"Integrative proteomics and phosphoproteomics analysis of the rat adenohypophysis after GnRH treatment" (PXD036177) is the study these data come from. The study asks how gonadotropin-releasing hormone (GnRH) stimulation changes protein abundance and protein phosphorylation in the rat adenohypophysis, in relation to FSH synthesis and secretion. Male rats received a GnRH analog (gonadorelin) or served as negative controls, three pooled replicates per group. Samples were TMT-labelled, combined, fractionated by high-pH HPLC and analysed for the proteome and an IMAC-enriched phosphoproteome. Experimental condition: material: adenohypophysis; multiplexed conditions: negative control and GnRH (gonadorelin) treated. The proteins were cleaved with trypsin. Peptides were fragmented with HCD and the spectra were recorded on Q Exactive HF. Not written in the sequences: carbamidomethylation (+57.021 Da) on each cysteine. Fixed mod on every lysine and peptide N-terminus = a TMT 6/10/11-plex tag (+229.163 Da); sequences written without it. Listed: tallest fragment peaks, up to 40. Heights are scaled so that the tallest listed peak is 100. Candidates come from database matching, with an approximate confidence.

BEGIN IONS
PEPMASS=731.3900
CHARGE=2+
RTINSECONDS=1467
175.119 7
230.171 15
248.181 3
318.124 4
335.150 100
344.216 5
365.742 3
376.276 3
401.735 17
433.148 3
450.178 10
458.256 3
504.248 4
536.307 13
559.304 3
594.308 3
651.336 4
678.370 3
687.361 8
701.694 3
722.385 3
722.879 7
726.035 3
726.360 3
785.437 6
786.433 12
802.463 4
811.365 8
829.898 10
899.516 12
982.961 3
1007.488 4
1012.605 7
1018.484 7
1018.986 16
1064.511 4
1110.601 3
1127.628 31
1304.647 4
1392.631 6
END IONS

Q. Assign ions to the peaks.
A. 175.119 = y1, 230.171 = intact tag, 318.124 = y2-NH3, 335.150 = y2, 344.216 = b1, 433.148 = y3-NH3, 450.178 = y3, 458.256 = b2, 559.304 = b3, 687.361 = b4, 722.385 = precursor-H2O 2+, 722.879 = precursor-NH3 2+, 786.433 = b5, 899.516 = b6, 1012.605 = b7, 1110.601 = b8-NH3, 1127.628 = b8

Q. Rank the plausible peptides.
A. NNTQVLIN(+0.98)CR
Match confidence: very strong, 99%

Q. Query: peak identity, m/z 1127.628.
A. Peak m/z 1127.628 -> b8: the first 8 residues (NNTQVLIN), charge 1+.

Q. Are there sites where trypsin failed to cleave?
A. Zero missed sites.

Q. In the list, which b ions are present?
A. b1, b2, b3, b4, b5, b6, b7 and b8.